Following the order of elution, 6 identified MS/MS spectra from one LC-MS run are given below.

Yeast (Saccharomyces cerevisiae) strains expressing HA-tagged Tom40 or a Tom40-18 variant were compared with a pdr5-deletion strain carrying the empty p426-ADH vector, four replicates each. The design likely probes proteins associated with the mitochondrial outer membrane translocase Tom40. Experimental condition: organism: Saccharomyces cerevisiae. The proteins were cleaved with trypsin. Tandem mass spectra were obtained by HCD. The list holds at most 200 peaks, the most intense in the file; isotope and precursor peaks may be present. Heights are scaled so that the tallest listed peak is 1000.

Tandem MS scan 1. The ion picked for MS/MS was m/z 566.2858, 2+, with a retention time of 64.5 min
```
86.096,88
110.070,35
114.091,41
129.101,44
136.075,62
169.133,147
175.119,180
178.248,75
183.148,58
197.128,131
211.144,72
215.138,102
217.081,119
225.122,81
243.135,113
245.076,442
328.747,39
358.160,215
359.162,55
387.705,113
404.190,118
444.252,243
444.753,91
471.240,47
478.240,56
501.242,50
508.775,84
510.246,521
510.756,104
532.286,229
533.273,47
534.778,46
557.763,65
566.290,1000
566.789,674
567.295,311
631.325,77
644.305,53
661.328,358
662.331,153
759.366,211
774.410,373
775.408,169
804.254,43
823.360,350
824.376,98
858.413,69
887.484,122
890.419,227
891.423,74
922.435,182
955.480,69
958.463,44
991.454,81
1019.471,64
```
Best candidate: DELLEKNDR 0.99
Modified residues: none; Theoretical neutral mass: 1130.5568 Da; Residues whose order the peaks leave open: N7-D8
Peak annotations:
| m/z | ion |
|---|---|
| 86.096 | imm(L/I) |
| 175.119 | y1 |
| 215.138 | int EL-CO |
| 217.081 | a2 |
| 225.122 | int EL-H2O |
| 243.135 | int EL |
| 245.076 | b2 |
| 358.160 | b3 |
| 359.162 | b3 M+1 |
| 387.705 | y6^2 |
| 404.190 | y3 |
| 444.252 | y7^2 |
| 444.753 | y7^2 M+1 |
| 471.240 | b4 |
| 508.775 | y8^2 |
| 532.286 | y4 |
| 557.763 | p-NH3^2 |
| 566.290 | p^2 |
| 566.789 | p^2 M+1 |
| 567.295 | p^2 M+2 |
| 644.305 | y5-NH3 |
| 661.328 | y5 |
| 662.331 | y5 M+1 |
| 774.410 | y6 |
| 775.408 | y6 M+1 |
| 887.484 | y7 |

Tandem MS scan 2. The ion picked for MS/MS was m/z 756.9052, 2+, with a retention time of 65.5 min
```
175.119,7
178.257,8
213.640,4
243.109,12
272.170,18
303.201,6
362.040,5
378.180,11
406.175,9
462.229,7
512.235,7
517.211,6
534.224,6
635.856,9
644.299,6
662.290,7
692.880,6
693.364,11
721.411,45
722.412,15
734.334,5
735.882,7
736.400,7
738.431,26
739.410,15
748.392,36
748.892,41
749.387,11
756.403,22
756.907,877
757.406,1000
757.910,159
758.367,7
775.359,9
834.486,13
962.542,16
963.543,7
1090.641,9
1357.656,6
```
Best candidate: GANYQQLPVNRPR 0.99
Modified residues: none; Theoretical neutral mass: 1511.7957 Da; Residues whose order the peaks leave open: G1-A2, P8-R11
Peak annotations:
| m/z | ion |
|---|---|
| 175.119 | y1 |
| 243.109 | b3 |
| 272.170 | y2 |
| 378.180 | a4 |
| 406.175 | b4 |
| 517.211 | b5-NH3 |
| 534.224 | b5 |
| 635.856 | y10^2 |
| 662.290 | b6 |
| 692.880 | y11^2 |
| 721.411 | y6-NH3 |
| 722.412 | y6-NH3 M+1 |
| 738.431 | y6 |
| 748.392 | p-NH3^2 |
| 748.892 | p-NH3^2 M+1 |
| 749.387 | p-NH3^2 M+2 |
| 756.907 | p^2 |
| 757.406 | p^2 M+1 |
| 757.910 | p^2 M+2 |
| 775.359 | b7 |
| 834.486 | y7-NH3 |
| 962.542 | y8-NH3 |
| 963.543 | y8-NH3 M+1 |

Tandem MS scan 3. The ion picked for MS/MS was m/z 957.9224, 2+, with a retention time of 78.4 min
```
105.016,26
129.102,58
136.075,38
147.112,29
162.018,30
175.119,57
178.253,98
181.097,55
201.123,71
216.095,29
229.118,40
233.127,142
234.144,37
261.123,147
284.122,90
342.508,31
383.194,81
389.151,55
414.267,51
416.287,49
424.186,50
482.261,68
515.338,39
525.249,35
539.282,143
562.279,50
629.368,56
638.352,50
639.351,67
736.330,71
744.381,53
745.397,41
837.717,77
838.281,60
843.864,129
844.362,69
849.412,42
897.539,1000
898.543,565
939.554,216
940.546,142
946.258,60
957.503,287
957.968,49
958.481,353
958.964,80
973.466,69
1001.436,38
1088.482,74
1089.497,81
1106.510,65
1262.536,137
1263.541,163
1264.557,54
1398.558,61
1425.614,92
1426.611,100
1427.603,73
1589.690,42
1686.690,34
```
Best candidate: EVPYYC[+71.0371]DNDDNNIIR via the M+1 peak 0.90
Peak annotations:
| m/z | ion |
|---|---|
| 136.075 | imm(Y) |
| 175.119 | y1 |
| 201.123 | a2 |
| 229.118 | b2 |
| 515.338 | y4 |
| 629.368 | y5 |
| 973.466 | y8 |
| 1088.482 | y9 |
| 1262.536 | y10 |
| 1263.541 | y10 M+1 |
| 1425.614 | y11 |
| 1426.611 | y11 M+1 |
| 1427.603 | y11 M+2 |

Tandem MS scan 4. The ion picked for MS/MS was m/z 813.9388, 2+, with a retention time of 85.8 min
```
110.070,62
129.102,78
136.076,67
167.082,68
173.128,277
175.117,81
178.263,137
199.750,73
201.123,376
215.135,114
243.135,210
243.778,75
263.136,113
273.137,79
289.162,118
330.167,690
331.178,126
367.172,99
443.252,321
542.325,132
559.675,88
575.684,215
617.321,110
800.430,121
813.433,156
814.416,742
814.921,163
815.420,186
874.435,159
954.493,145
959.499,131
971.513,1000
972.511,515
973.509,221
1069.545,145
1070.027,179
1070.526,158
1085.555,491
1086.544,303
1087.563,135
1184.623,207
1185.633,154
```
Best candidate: SLELVNPGTVENLNK 0.90
Modified residues: none; Theoretical neutral mass: 1625.8625 Da; Residues whose order the peaks leave open: S1-L2, P7-V10, E11-K15
Peak annotations:
| m/z | ion |
|---|---|
| 129.102 | y1-H2O |
| 173.128 | a2 |
| 201.123 | b2 |
| 243.135 | int LE |
| 330.167 | b3 |
| 443.252 | b4 |
| 542.325 | b5 |
| 617.321 | y5 |
| 954.493 | y9-NH3 |
| 971.513 | y9 |
| 972.511 | y9 M+1 |
| 973.509 | y9 M+2 |
| 1085.555 | y10 |
| 1184.623 | y11 |
| 1185.633 | y11 M+1 |

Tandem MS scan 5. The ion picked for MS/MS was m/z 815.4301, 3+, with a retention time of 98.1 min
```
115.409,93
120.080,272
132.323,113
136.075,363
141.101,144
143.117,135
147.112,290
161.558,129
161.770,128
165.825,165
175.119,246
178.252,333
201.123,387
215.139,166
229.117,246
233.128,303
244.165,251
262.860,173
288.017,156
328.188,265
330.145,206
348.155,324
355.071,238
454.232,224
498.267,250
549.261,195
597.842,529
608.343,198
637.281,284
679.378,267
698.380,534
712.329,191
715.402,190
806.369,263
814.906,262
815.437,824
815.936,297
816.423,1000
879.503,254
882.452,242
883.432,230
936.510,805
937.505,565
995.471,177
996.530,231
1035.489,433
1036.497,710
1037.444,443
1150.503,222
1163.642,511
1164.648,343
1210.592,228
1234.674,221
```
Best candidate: LM[Oxidation]AGHWVAISGAAGGLGSLAVQYAK 0.90
Modified residues: oxidation on M2; Theoretical neutral mass: 2443.2682 Da; Residues whose order the peaks leave open: L1-W6, V7-I9, S10-A12, G14-L16, S18-L19, V21-A24
Peak annotations:
| m/z | ion |
|---|---|
| 136.075 | imm(Y) |
| 147.112 | y1 |
| 201.123 | y2-NH3 |
| 233.128 | a2 |
| 498.267 | b9^2 |
| 608.343 | y5 |
| 679.378 | y6 |
| 712.329 | b6 |
| 879.503 | y8 |
| 936.510 | y9 |
| 1163.642 | y12 |
| 1164.648 | y12 M+1 |
| 1210.592 | b12 |
| 1234.674 | y13 |

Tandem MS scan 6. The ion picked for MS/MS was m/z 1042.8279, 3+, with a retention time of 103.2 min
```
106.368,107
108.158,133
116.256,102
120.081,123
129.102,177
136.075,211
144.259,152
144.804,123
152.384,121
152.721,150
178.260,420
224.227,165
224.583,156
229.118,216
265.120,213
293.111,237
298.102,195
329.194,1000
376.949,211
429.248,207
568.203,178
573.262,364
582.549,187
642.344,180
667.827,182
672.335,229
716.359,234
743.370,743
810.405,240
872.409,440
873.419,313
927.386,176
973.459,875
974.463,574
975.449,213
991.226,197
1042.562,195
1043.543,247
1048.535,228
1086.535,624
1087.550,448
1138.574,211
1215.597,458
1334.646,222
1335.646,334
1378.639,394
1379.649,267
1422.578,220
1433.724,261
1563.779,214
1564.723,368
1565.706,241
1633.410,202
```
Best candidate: LGLDETYKGVEEVEGEYELTEAVEDGPR 0.90
Modified residues: none; Theoretical neutral mass: 3125.4564 Da; Residues whose order the peaks leave open: L1-E12, E24-D25, G26-R28
Peak annotations:
| m/z | ion |
|---|---|
| 136.075 | imm(Y) |
| 229.118 | int LD |
| 265.120 | int TY |
| 293.111 | int EY |
| 329.194 | y3 |
| 573.262 | y5 |
| 667.827 | b12^2 |
| 672.335 | y6 |
| 743.370 | y7 |
| 810.405 | b15^2 |
| 872.409 | y8 |
| 873.419 | y8 M+1 |
| 973.459 | y9 |
| 974.463 | y9 M+1 |
| 1086.535 | y10 |
| 1215.597 | y11 |
| 1334.646 | b12 |
| 1335.646 | b12 M+1 |
| 1378.639 | y12 |
| 1379.649 | y12 M+1 |
| 1433.724 | b13 |
| 1564.723 | y14 |